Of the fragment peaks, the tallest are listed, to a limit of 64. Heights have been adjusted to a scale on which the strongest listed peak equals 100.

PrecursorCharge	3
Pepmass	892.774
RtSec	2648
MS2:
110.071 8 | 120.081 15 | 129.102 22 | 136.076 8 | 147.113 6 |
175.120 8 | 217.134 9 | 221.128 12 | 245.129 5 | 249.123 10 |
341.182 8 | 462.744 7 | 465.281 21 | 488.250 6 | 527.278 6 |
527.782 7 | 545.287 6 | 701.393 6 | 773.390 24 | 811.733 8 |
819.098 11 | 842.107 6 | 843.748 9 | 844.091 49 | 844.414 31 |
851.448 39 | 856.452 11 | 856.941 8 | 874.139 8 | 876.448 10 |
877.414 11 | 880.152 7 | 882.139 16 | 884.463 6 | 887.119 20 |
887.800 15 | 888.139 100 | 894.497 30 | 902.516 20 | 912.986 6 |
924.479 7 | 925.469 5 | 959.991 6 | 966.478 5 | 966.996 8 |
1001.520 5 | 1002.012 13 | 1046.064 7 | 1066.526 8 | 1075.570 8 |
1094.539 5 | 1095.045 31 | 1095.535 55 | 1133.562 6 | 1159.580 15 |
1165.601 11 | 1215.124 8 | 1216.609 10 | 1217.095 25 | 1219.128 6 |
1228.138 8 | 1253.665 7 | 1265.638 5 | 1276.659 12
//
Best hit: none found
Measured neutral mass: 2675.300 Da

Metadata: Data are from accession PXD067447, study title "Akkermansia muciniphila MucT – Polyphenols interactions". The biological material was derived from Akkermansia muciniphila ATCC BAA-835. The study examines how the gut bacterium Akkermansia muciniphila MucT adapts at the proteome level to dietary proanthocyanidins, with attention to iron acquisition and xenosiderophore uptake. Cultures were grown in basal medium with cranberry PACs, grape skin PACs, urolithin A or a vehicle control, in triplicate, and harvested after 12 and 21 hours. Proteins were digested with trypsin. Spectra from Orbitrap Exploris 480, fragmentation method HCD.